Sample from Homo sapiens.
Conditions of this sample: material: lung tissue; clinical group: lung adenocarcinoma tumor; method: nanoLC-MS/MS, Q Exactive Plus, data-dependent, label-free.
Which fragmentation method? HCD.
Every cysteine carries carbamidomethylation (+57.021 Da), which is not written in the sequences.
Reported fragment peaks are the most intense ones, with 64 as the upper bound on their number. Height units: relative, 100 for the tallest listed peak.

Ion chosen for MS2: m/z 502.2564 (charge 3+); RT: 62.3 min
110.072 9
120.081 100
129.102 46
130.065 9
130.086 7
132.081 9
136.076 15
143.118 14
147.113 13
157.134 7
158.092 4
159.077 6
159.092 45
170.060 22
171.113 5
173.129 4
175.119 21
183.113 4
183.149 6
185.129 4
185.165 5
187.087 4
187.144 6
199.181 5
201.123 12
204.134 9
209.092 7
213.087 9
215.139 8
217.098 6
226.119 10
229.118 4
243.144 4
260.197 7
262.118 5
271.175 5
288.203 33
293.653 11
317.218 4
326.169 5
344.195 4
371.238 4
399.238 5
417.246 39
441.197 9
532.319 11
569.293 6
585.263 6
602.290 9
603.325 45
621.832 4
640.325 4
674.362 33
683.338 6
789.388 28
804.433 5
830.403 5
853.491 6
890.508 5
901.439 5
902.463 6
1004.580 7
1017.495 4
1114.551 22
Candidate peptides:
1. FNKPDIDAWELR with an M+1 precursor (fairly high, 90%)
Mods: none
Elemental formula: C69H102N18O20
Theoretical neutral mass: 1502.7518 Da
Share of listed intensity explained: 61%
Species: Homo sapiens
Assigned peaks: 120.081 -> F immonium; 603.325 -> y4; 159.092 -> W immonium; 417.246 -> y3; 674.362 -> y5; 288.203 -> y2; 789.388 -> y6; 1114.551 -> y9; 175.119 -> y1; 201.123 -> int DI-CO; 293.653 -> y4-NH3++; 602.290 -> b5; 213.087 -> int PD; 441.197 -> int PDID; 585.263 -> b5-NH3; 902.463 -> y7; 901.439 -> b8; 830.403 -> b7; 399.238 -> y3-H2O; 262.118 -> b2; 271.175 -> y2-NH3; 326.169 -> int PDI; 229.118 -> int DI; 158.092 -> y1-NH3; 621.832 -> y10++; 243.144 -> int NK; 1017.495 -> y8